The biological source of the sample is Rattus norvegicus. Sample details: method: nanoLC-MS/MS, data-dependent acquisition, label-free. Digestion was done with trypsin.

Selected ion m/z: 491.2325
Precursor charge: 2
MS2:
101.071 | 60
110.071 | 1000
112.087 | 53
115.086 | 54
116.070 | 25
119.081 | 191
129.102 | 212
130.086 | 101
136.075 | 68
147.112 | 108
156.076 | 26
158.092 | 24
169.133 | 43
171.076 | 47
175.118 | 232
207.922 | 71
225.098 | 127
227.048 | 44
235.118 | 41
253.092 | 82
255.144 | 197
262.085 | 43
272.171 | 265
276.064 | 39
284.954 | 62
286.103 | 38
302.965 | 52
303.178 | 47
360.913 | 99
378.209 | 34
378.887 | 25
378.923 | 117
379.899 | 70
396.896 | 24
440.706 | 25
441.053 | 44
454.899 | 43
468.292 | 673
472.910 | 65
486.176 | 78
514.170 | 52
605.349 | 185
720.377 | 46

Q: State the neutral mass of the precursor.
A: From (m/z − 1.00728) × 2 we get 980.450 Da.

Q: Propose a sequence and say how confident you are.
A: {"TC(+57.02)DHPVPR": "99%"}

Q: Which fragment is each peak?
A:
| m/z | ion |
|---|---|
| 175.12 | y1 |
| 272.17 | y2 |
| 468.29 | y4 |
| 605.35 | y5 |
| 303.18 | y5++ |
| 720.38 | y6 |
| 440.71 | y7++ |
| 262.09 | b2 |
| 514.17 | b4 |
| 158.09 | y1-NH3 |
| 255.14 | y2-NH3 |
| 486.18 | a4 |
| 225.10 | internal-DH-CO |
| 235.12 | internal-HP |
| 253.09 | internal-DH |
| 276.06 | internal-C(+57.02)D |
| 110.07 | imm. H |
| 112.09 | imm. R-NH3 |